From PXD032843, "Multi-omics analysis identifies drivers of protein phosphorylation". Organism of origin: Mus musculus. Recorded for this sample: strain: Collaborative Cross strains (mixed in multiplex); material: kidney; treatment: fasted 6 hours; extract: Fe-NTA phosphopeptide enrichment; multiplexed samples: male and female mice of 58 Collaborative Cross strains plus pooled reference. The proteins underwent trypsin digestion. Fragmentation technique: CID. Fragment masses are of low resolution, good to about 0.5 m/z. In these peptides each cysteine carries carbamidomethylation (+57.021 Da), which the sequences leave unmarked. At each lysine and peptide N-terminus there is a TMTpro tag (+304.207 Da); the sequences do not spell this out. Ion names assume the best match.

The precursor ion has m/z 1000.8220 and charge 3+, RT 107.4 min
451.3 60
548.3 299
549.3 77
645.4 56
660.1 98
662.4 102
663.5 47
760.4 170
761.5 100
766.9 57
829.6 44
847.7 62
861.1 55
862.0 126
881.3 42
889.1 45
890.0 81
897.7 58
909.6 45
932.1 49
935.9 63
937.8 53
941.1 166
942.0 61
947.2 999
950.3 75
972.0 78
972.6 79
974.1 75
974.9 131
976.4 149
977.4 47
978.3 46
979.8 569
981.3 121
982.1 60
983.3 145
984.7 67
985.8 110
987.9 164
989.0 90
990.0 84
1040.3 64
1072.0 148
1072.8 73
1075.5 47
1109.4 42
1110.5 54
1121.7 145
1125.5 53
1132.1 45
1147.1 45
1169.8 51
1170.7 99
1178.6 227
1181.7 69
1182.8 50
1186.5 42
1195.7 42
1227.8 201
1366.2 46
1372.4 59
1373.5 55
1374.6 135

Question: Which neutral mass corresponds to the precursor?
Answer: Evaluating 3 × (m/z − 1.00728) gives 2999.444 Da.

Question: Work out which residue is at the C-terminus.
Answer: Lysine, written K.

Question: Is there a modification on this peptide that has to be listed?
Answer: Yes. Modification entry: oxidation on M6 and phosphorylation on S15.

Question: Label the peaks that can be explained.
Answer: 451.3 y(1), 548.3 y(2), 662.4 y(3), 1075.5 y(6), 1178.6 y(17)²⁺, 645.4 b(3), 760.4 b(4), 1109.4 b(7), 890.0 b(13)²⁺, 1181.7 y(8)-H3PO4, 660.1 y(9)-H3PO4²⁺, 897.7 y(13)-H3PO4²⁺, 976.4 b(6)-H2O, 549.3 y(2) M+1, 663.5 y(3) M+1, 977.4 b(6)-H2O M+1, 1182.8 y(8)-H3PO4 M+1

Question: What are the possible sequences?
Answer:
  NLIDSM(+15.99)DQEAFHGFS(+79.97)FVNPK	99%